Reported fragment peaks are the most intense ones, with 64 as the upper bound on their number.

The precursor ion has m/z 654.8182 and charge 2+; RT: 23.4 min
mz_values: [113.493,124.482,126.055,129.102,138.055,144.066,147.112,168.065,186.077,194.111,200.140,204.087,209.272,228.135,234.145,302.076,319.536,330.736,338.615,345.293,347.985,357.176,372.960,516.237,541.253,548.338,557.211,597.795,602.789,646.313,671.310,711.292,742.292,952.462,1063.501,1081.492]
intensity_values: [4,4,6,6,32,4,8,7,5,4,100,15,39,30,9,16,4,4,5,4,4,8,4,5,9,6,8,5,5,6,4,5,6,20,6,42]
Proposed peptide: NIESDSDKSVSK
Estimated confidence: 0.99
Theoretical neutral mass: 1307.6205 Da
Intensity explained: 55%
Backbone bonds with an ion: 6 of 11
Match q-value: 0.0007
Protein: non-specific serine/threonine protein kinase (BSQ49_07640, A0A3Q8C9V8)
Protein positions: 305-316
Measured neutral mass: 1307.622 Da
Peak labels:
* 147.112 = y1
* 234.145 = y2
* 548.338 = y5
* 952.462 = y9
* 1081.492 = y10
* 541.253 = y10(2+)
* 597.795 = y11(2+)
* 228.135 = b2
* 357.176 = b3
* 129.102 = y1-H2O
* 1063.501 = y10-H2O
* 200.140 = a2

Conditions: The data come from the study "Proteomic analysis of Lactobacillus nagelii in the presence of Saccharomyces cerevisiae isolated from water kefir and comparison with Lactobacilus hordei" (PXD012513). The sample: organism: Liquorilactobacillus hordei; strain: TMW 1.1822; material: whole culture cells; treatment: none (single culture); time: 10 hour; medium: water kefir medium. The digest was prepared with trypsin. Data were collected with HCD fragmentation on Q Exactive HF.